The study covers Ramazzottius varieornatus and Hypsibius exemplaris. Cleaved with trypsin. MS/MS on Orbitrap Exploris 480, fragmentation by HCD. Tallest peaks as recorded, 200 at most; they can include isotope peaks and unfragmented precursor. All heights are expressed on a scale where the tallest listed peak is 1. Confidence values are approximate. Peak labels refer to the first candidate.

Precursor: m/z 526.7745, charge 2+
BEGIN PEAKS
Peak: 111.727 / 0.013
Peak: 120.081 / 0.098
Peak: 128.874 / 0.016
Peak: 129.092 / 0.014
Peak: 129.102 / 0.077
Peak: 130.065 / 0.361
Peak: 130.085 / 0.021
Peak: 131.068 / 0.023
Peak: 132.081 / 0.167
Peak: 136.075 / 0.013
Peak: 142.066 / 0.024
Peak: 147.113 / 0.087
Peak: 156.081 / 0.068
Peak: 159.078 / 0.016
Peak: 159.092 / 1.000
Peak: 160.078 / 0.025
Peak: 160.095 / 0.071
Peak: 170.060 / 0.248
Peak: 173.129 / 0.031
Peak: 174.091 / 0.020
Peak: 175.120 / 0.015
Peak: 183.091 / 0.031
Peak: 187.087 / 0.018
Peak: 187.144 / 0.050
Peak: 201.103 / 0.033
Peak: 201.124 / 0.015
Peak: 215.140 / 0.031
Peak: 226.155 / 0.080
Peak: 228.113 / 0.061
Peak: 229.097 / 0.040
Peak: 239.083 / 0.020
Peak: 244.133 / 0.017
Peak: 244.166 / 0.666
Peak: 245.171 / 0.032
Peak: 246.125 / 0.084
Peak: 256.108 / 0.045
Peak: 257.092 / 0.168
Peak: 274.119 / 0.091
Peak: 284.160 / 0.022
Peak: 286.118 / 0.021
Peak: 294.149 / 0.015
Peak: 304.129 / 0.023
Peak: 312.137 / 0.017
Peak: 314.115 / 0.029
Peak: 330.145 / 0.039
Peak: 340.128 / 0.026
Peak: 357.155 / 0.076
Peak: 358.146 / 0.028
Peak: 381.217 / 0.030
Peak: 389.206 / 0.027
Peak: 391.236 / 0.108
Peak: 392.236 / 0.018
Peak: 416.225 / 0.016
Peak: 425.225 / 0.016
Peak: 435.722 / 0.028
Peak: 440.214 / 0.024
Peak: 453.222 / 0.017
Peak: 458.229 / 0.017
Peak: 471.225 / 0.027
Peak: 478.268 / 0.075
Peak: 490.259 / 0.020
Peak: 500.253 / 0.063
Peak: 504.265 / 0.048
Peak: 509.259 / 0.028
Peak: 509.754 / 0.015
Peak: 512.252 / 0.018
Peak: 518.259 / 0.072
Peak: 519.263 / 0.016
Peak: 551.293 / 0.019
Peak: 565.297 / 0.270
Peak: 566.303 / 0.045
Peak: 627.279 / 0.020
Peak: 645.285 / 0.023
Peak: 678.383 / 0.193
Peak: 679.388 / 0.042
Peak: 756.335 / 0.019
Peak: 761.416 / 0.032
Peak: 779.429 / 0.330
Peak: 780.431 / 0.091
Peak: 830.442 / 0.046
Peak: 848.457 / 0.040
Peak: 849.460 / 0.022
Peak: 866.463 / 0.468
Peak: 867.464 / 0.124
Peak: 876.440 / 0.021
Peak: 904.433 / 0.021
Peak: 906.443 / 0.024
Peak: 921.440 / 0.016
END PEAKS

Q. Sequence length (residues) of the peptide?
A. 9 residues.

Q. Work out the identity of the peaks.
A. {"147.113": "y1", "244.166": "y2", "391.236": "y3", "478.268": "y4", "565.297": "y5", "678.383": "y6", "779.429": "y7", "866.463": "y8", "274.119": "b2", "906.443": "b8", "129.102": "y1-H2O", "130.085": "y1-NH3", "226.155": "y2-H2O", "761.416": "y7-H2O", "381.217": "y7-H2O^2", "848.457": "y8-H2O", "425.225": "y8-NH3^2", "256.108": "b2-H2O", "357.155": "b3-H2O", "246.125": "a2", "518.259": "p-NH3^2", "173.129": "LS-CO internal", "187.144": "TL-CO internal", "201.124": "LS internal", "215.140": "TL internal", "389.206": "STLS internal", "120.081": "immonium F", "159.092": "immonium W", "160.095": "immonium W iso1", "245.171": "y2 iso1", "392.236": "y3 iso1", "566.303": "y5 iso1", "679.388": "y6 iso1", "780.431": "y7 iso1", "849.460": "y8-H2O iso1", "867.464": "y8 iso1"}

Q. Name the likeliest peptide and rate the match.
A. WSTLSSFPK, probability 0.99

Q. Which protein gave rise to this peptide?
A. Vitellogenin domain-containing protein (RvY_01091-1, A0A1D1UL60, Ramazzottius varieornatus), residues 2675 to 2683.

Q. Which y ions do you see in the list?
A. y1, y2, y3, y4, y5, y6, y7 and y8.

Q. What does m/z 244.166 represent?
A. m/z 244.166 is identified as y2, representing the last 2 residues (PK), charge 1+.